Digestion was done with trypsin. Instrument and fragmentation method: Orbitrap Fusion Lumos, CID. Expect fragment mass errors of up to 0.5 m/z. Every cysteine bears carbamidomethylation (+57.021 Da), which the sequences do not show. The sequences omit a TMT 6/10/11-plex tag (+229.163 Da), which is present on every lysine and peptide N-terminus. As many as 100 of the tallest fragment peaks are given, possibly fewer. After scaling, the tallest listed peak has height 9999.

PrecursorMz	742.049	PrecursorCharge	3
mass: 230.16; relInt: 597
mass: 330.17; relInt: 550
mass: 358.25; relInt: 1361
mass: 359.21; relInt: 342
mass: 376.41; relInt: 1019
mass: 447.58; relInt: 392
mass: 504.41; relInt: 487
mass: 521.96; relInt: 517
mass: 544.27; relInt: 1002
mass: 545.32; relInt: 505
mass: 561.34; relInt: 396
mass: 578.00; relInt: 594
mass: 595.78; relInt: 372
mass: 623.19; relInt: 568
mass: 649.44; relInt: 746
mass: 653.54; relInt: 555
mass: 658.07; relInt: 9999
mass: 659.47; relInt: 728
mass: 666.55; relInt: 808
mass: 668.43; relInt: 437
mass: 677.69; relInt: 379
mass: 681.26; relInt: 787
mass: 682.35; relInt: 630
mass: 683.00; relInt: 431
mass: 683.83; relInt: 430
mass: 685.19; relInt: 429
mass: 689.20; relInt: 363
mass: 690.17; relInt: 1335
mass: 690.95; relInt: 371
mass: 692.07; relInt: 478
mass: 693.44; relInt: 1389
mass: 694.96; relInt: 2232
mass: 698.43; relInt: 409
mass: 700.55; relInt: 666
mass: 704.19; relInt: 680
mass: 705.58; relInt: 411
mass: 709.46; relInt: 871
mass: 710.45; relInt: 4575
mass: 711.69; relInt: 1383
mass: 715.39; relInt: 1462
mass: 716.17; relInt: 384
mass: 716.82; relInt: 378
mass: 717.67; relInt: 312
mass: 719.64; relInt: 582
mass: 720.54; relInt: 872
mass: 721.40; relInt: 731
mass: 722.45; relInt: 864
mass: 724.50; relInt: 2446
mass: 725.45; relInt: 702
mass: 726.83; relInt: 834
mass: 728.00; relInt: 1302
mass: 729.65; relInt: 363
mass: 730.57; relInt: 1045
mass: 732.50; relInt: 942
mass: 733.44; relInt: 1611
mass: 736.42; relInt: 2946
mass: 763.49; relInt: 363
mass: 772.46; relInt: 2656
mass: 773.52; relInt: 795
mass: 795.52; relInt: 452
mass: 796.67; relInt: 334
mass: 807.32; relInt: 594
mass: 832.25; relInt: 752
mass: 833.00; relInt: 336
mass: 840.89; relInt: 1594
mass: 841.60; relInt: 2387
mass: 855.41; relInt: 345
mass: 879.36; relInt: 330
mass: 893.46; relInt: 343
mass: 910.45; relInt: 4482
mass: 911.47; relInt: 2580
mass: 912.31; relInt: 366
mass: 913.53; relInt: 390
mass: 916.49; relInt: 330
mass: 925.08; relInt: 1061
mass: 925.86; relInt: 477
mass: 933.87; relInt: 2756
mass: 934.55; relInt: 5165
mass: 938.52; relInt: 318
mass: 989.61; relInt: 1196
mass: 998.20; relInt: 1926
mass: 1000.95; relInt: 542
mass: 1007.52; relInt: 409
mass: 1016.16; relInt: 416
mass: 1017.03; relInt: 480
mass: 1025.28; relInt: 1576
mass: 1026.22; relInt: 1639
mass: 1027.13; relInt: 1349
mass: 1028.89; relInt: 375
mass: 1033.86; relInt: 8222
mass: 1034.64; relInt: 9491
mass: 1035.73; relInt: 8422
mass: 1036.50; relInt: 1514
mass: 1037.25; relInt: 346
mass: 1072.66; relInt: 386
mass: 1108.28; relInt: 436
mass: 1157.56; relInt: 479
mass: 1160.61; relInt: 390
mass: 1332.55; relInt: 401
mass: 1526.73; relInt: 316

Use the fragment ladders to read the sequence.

The uncharged mass of the precursor at m/z 742.049 (3+) is 2223.125 Da.

y series from the C-terminal end, starting value H2O + H+ (19.018):
y1 376.41: +357.39 = K(+229.16)
y2 733.44: +357.03 = K(+229.16)
y4 1007.52: +274.08 = a gap (could be C(+57.02) + N, or H + H, in either order)
Spacing between the final y ion and MH+: 1216.61 = an unresolved gap

b ladder, starting at 1.007 for a proton, read from the N-terminus:
b1 358.25: +357.24 = Q with the terminal +229.16
b2 544.27: +186.02 = W
b3 681.26: +136.99 = H
b4 795.52: +114.26 = N
b5 910.45: +114.93 = D

From b 910.45, y 1007.52 and the neutral mass: 307.17 = a gap (could be C(+57.02) + F, or C(+57.02) + M(+15.99), in either order)

Result: QWHND{307.17}{274.08}KK, incomplete where a mass is shown.

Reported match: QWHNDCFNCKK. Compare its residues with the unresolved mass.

Gap 307.17 -> C[Carbamidomethyl]F (307.099)
Gap 274.08 -> NC[Carbamidomethyl] (274.074)
Its calculated mass is 2223.129 Da, and the precursor gives 2223.125.

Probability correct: 99%
Explained peaks: y6++ at 658.07; b5 at 910.45; precursor-H2O+++ at 736.42; y10++ at 933.87; y8++ at 772.46; b5 M+1 at 911.47; y2 at 733.44; y9++ at 840.89; y7++ at 715.39; b1 at 358.25; y4-H2O at 989.61; b10++ or y10-H2O++ at 925.08; y1 at 376.41; b2 at 544.27; b8++ at 666.55; b3 at 681.26; y5++ at 578.00; a1 at 330.17; b4 at 795.52; y4 at 1007.52; b1 M+1 at 359.21